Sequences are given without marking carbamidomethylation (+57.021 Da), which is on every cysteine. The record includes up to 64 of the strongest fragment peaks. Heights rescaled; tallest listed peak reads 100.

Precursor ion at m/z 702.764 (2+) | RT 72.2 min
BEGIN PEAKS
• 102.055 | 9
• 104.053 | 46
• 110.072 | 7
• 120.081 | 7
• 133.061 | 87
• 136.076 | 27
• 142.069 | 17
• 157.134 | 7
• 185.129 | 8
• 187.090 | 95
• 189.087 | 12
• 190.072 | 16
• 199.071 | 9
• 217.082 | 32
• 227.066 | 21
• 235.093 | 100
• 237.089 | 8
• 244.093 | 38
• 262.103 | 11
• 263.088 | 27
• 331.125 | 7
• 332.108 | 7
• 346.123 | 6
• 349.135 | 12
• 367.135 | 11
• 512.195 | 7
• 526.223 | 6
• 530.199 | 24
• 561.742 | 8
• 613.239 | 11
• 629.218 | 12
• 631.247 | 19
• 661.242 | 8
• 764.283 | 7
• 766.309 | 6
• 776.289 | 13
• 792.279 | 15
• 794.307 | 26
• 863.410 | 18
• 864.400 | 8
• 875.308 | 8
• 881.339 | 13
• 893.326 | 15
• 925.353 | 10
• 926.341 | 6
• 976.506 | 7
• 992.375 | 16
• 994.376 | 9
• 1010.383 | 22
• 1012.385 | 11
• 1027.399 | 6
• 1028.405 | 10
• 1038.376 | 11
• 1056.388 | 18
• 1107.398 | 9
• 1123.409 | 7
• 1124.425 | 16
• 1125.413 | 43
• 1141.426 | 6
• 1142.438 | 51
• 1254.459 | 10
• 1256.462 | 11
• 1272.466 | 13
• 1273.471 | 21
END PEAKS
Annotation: 102.055: E immonium | 104.053: M immonium | 110.072: H immonium | 133.061: y1+ | 136.076: Y immonium | 189.087: internal SE-CO | 199.071: internal SE-H2O | 217.082: internal SE | 235.093: a2+ | 244.093: y2-H2O+ | 262.103: y2+ | 263.088: b2+ | 331.125: y3-H2O+ | 332.108: y3-NH3+ | 349.135: y3+ | 367.135: internal N(+0.98)GGH | 512.195: y4+ | 613.239: y5+ | 629.218: b6+ | 764.283: a7+ | 792.279: b7+ | 875.308: b8-H2O+ | 893.326: b8+ | 1010.383: y9-NH3+ | 1027.399: y9+ | 1038.376: b9-H2O+ | 1056.388: b9+ | 1124.425: y10-H2O+ | 1125.413: b10-H2O+ | 1142.438: y10+ | 1254.459: b11-H2O+ | 1256.462: y11-NH3+ | 1272.466: b11+ | 1273.471: y11+
Proposed peptide: MMN(+0.98)GGHYTYSEN 0.99
Molecular formula: C58H81N15O22S2 | Species: Homo sapiens | Neutral mass: 1403.513 Da

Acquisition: The sample comes from Homo sapiens. The sample: material: prostate tissue, FFPE radical prostatectomy; extract: whole cell protein extract, FASP digest; method: super-SILAC spike-in, SAX fractionation, Q Exactive. Spectra were acquired by HCD fragmentation.